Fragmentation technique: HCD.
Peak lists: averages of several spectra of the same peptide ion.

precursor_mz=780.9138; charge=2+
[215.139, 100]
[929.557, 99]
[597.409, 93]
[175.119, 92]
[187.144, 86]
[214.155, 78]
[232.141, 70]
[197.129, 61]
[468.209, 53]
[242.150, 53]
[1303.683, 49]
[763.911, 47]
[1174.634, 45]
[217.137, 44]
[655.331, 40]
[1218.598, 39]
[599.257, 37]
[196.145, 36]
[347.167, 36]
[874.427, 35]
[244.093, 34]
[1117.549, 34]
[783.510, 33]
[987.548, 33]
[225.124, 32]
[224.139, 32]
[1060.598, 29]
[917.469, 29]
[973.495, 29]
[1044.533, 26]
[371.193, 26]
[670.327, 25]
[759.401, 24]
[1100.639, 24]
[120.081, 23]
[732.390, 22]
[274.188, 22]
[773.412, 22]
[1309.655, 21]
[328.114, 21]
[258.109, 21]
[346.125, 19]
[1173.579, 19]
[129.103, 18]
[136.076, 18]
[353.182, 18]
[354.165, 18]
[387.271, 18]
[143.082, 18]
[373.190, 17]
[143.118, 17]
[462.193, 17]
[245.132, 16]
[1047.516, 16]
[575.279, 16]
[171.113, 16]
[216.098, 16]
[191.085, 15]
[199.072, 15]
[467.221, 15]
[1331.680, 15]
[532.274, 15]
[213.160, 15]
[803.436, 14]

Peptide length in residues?
Residue count: 13.

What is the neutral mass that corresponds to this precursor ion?
The neutral mass is 1559.813 Da, from (m/z − 1.00728) × 2.

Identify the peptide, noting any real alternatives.
QLENM[+15.9949]FGQPLLVR, 0.99

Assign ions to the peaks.
929.56	y8
597.41	y5
175.12	y1
214.16	a2
468.21	b4-NH3
242.15	b2
225.12	b2-NH3
224.14	b2-H2O
371.19	b3
120.08	imm. F
274.19	y2
353.18	b3-H2O
354.17	b3-NH3
387.27	y3
467.22	b4-H2O

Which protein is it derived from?
HTH-type transcriptional regulator ArgP (argP, P0A8S1), residues 41 to 53.